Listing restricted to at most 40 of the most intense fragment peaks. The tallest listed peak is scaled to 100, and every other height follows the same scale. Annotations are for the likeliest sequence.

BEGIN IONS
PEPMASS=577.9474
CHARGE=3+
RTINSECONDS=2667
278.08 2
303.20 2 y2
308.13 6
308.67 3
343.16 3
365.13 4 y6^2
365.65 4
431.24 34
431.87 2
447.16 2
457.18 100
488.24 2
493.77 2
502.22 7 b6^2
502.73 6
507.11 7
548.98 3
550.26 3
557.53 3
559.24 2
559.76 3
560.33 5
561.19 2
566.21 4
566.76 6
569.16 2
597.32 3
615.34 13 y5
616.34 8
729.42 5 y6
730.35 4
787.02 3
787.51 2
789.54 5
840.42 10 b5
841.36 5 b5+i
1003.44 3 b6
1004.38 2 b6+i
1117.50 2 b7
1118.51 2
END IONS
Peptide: (tmtpro)-YEEGGYNPTNQR
Confidence: fairly high, 90%
Could also be: none
Modifications: a TMTpro tag on the N-terminus
Molecular formula: C68[13C]7H111N19[15N]2O26
Monoisotopic mass: 1730.8185 Da
Error: +1.1 ppm
Source protein: DNA primase (dnaG, A0A291Q7T4)
Residues whose order the peaks leave open: Y1-G5, P8-N10, Q11-R12

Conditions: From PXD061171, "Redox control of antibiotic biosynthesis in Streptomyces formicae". Biological source: Streptomyces formicae. Experimental condition: material: whole-cell biomass; medium: SFM agar; time: 5 days growth. The digesting enzyme was trypsin. Fragmentation by CID; spectra measured on Orbitrap Eclipse. MS2 resolution: low (0.5 m/z tolerance).